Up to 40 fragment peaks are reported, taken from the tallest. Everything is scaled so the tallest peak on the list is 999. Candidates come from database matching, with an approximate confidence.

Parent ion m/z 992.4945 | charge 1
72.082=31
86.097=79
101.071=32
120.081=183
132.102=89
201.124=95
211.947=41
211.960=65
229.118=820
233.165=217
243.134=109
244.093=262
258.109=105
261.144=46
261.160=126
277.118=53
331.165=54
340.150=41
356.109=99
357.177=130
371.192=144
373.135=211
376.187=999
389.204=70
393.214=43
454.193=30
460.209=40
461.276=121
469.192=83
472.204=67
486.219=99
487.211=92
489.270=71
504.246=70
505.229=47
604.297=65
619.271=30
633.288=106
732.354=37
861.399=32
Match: VEFIDQEL
Confidence: very strong
Chemical formula: C45H69N9O16
Calculated monoisotopic mass: 991.4862 Da
Precursor mass error: +1.0 ppm
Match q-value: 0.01
Source protein: 26S proteasome non-ATPase regulatory subunit 6 (PSMD6, Q15008)
Neutral mass: 991.487 Da
Stretches of unproven order: V1-E2
Fragment annotation:
72.082 → Imm-V
86.097 → Imm-L/I
101.071 → Imm-Q
120.081 → Imm-F
132.102 → y1+
201.124 → a2+
229.118 → b2+
233.165 → internal FI-CO
243.134 → y2-H2O+
244.093 → internal DQ
258.109 → internal QE
261.144 → y2+
261.160 → internal FI
277.118 → internal EF
357.177 → internal IDQ
371.192 → y3-H2O+
373.135 → internal DQE
376.187 → b3+
389.204 → y3+
461.276 → a4+
486.219 → y4-H2O+
489.270 → b4+
504.246 → internal FIDQ
505.229 → internal EFID
604.297 → b5+
732.354 → b6+
861.399 → b7+

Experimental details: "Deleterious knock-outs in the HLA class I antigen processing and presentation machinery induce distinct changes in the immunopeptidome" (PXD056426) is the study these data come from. This sample is of Homo sapiens origin. Conditions of this sample: strain: HAP1; material: cultured cells; extract: HLA class I immunopeptides (W6/32 immunoprecipitation). No protease digestion was performed before the peptides were measured. MS2 spectra: HCD, acquired on Q Exactive HF.